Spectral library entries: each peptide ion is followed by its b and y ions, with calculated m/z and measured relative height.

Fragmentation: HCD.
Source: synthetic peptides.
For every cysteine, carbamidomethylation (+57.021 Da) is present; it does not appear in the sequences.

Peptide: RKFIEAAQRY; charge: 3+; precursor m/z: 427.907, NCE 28
182.081 30 y1
216.640 45 b3^2+
269.143 91 y4^2+
273.182 182 b4^2+
285.203 76 b2
304.661 61 y5^2+
337.703 182 b5^2+
338.182 106 y2
373.221 197 b6^2+
408.740 45 b7^2+
432.272 212 b3
466.241 469 y3
537.278 787 y4
545.356 182 b4
550.820 15 b9^2+
608.315 999 y5
674.398 121 b5
737.358 424 y6
745.436 45 b6
850.442 15 y7

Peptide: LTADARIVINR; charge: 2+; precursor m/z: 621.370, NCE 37
175.119 589 y1
215.139 130 b2
289.162 40 y2
401.203 30 b4
402.246 50 y3
421.272 999 y7^2+
478.785 30 y8^2+
501.314 130 y4
514.304 50 y9^2+
564.828 30 y10^2+
614.398 170 y5
628.341 80 b6
840.494 100 b8
953.578 50 b9
1067.621 80 b10

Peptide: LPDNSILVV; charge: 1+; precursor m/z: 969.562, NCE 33
211.144 78 b2
217.155 33 y2
326.171 122 b3
440.214 255 b4
527.246 999 b5
640.330 744 b6
753.414 178 b7
852.483 67 b8
856.477 22 y8